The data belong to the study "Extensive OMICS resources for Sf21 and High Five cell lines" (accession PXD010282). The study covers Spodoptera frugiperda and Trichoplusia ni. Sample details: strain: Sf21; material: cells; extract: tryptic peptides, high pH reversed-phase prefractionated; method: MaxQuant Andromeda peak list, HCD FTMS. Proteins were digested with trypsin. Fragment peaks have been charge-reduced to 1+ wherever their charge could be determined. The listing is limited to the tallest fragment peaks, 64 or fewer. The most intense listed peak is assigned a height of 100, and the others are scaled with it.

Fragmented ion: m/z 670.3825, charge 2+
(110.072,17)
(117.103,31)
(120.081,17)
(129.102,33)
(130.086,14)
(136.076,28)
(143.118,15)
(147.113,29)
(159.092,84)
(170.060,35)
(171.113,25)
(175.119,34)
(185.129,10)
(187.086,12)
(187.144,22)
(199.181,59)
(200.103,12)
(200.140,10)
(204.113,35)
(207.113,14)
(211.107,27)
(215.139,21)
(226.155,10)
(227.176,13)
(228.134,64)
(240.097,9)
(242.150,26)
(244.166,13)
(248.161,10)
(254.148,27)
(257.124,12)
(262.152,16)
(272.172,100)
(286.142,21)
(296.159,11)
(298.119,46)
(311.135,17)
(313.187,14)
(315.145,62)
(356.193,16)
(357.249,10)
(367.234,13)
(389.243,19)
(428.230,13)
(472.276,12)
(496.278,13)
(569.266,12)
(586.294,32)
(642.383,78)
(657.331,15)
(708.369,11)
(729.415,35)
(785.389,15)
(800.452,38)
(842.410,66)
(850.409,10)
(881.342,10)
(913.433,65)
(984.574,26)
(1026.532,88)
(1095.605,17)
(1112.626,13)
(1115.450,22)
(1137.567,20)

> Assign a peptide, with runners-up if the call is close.
* VQQALASPGVLEK (99%)

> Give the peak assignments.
{"y1-H2O": 129.102, "y1-NH3": 130.086, "y1": 147.113, "a2": 200.140, "b2-NH3": 211.107, "b2": 228.134, "internal PGV": 254.148, "internal QAL": 313.187, "b3": 356.193, "internal PGVL": 367.234, "y3": 389.243, "internal PGVLE": 496.278, "y6": 642.383, "y7": 729.415, "y8": 800.452, "y10": 984.574, "y11-NH3": 1095.605, "y11": 1112.626}

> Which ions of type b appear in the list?
b2 and b3.

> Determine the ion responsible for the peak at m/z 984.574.
m/z 984.574 is assigned as y10, that is, the last 10 residues (ALASPGVLEK), charge 1+.